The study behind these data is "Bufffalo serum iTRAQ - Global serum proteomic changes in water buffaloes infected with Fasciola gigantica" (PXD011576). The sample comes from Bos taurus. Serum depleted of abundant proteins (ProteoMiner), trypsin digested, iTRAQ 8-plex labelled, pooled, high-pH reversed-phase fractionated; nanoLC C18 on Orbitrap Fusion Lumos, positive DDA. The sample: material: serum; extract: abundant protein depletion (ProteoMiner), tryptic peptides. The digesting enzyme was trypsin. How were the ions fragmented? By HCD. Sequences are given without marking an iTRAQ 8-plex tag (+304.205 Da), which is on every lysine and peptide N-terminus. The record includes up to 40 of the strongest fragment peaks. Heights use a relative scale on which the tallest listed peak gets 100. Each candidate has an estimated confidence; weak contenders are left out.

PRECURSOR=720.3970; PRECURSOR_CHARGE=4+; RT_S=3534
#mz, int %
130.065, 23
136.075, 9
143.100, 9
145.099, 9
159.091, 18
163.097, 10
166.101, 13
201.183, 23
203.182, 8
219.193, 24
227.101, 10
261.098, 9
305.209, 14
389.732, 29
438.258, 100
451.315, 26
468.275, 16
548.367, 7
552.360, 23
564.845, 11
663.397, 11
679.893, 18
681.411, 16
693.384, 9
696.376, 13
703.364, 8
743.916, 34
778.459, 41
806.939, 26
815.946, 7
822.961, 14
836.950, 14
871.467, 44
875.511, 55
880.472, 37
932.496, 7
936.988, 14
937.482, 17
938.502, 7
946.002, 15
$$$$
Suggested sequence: YLDKTEQWSMLPPETK
Match confidence: confident, 99%
Modified residues: only the fixed ones | Monoisotopic mass: 2877.5714 Da | Mass error: -4.4 ppm | Share of listed intensity explained: 73% | Backbone bonds with an ion: 13 of 15 | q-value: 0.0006 | Neutral mass: 2877.559 Da
Peaks accounted for: imm Y (136.075); imm W (159.091); int PE (227.101); cleaved tag (305.209); y4²⁺ (389.732); y5²⁺ (438.258); y1 (451.315); b1 (468.275); y2 (552.360); b4²⁺ (564.845); y3-H2O (663.397); b6²⁺ (679.893); y3 (681.411); b3 (696.376); b7²⁺ (743.916); y4 (778.459); b8²⁺ (836.950); b9-H2O²⁺ (871.467); y5 (875.511); b9²⁺ (880.472); b10-H2O²⁺ (936.988); b10-NH3²⁺ (937.482); b10²⁺ (946.002)